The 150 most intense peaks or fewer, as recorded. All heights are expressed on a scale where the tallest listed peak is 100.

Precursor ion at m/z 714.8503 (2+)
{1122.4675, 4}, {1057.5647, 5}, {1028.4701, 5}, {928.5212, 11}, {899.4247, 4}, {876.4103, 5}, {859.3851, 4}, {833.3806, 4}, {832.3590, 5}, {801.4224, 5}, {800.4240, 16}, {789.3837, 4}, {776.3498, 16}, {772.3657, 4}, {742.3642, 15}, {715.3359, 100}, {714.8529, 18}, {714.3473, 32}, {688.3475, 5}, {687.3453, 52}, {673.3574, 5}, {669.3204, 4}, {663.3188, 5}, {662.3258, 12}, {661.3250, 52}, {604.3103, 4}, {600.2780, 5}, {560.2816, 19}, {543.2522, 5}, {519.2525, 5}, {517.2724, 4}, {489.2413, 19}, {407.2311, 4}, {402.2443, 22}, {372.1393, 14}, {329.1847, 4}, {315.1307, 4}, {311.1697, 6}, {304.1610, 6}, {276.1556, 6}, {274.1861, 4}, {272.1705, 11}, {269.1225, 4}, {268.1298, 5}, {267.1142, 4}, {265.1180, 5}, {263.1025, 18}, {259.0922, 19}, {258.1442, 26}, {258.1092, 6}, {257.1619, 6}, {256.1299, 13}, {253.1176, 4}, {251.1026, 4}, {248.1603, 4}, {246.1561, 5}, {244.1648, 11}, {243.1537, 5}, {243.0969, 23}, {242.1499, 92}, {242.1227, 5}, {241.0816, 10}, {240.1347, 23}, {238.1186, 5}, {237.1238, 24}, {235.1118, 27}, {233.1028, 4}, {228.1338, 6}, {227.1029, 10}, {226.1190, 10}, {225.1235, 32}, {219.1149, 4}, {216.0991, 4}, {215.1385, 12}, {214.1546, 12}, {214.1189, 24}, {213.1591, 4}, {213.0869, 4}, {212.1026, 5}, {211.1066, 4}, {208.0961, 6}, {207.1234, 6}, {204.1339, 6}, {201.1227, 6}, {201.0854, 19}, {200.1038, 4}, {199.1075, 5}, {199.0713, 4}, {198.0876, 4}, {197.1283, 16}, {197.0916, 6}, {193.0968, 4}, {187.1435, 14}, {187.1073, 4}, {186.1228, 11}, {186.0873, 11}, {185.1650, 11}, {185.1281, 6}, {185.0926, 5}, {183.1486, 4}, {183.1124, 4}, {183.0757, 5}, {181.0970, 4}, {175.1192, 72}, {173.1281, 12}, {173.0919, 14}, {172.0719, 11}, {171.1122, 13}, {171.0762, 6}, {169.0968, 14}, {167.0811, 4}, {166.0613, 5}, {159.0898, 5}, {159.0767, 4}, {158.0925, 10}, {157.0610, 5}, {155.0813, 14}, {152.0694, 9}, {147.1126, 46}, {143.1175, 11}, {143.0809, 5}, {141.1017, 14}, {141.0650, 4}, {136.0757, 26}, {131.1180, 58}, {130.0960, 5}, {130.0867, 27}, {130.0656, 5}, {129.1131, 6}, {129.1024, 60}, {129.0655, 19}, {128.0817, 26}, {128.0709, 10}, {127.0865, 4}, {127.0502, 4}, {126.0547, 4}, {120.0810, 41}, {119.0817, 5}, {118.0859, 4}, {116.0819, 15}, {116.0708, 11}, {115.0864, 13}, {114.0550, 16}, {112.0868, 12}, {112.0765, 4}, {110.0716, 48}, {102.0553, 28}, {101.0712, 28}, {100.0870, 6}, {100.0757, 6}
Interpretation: (+42.01)-AEEEKLPAGWEK - secure, 99%
Chemical formula: C64H97N15O22 | Mass error: -5.0 ppm | Backbone bonds with an ion: 9 of 11 | From protein: Peptidyl-prolyl cis-trans isomerase (PIN1, A0A674HLE5) | Protein positions: 2-13 | Organism: Taeniopygia guttata | Residues whose order the peaks leave open: P7-A8, G9-W10
Fragment assignments:
* 129.1024 = y1-H2O
* 687.3453 = y6
* 147.1126 = y1
* 102.0553 = E immonium
* 130.0867 = y1-NH3
* 258.1442 = y2-H2O
* 243.0969 = b2
* 714.8529 = parent++
* 800.4240 = y7
* 114.0550 = b1
* 742.3642 = b6
* 372.1393 = b3
* 928.5212 = y8
* 276.1556 = y2
* 688.3475 = y6 M+1
* 159.0898 = W immonium
* 519.2525 = y4
* 801.4224 = y7 M+1
* 1057.5647 = y9

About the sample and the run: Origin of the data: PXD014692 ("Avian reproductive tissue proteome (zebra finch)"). Sample species: Taeniopygia guttata. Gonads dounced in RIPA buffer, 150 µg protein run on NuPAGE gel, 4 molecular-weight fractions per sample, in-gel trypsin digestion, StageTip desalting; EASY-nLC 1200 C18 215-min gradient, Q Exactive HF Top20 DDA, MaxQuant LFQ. Sample conditions: run type: fraction series; extract: RIPA buffer protein extract, SDS-PAGE in-gel tryptic digest. Protease for the digest: trypsin. For these spectra the fragmentation method was HCD.